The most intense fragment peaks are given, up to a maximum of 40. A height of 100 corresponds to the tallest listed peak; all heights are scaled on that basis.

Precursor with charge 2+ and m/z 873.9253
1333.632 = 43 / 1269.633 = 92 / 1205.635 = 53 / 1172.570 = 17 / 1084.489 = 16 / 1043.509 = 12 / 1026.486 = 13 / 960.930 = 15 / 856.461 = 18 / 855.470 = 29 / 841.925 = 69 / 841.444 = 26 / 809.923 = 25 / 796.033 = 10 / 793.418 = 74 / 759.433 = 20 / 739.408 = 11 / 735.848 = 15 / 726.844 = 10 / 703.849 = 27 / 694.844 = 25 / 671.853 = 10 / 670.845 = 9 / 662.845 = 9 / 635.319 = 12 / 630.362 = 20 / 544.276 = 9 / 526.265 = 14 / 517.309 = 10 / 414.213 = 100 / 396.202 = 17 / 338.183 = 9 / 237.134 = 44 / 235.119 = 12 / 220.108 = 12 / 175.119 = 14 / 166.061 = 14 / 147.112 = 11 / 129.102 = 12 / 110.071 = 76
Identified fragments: y1+ +R 175.119, y12+ 1333.632, y13++ +H 735.848, b3+ +LYH 414.213, b9++ 526.265, y12-CH4SO+ 1269.633, y13-CH4SO++ 703.849, b3-H2O+ 396.202, prec-CH4SO++ 841.925, H immonium 110.071
Putative peptide: LYHPNNAQLGM(+15.99)AVM(+15.99)R
ID confidence: fairly confident, 90%
Next best: none in contention
PTMs: oxidation on M11 and oxidation on M14
Molecular formula: C74H119N23O22S2
Bonds covered: 4 of 14
Protein's organism: Homo sapiens
Residues whose order the peaks leave open: L1-Y2, P4-L9, G10-M14

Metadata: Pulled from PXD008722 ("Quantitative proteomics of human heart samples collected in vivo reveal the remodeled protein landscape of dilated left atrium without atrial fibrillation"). Organism(s): Homo sapiens. Experimental condition: material: right atrium biopsy; clinical group: mitral valve regurgitation; fraction: 1. Proteins were cut into peptides with trypsin. Fragmentation was carried out by HCD, with Q Exactive as the instrument.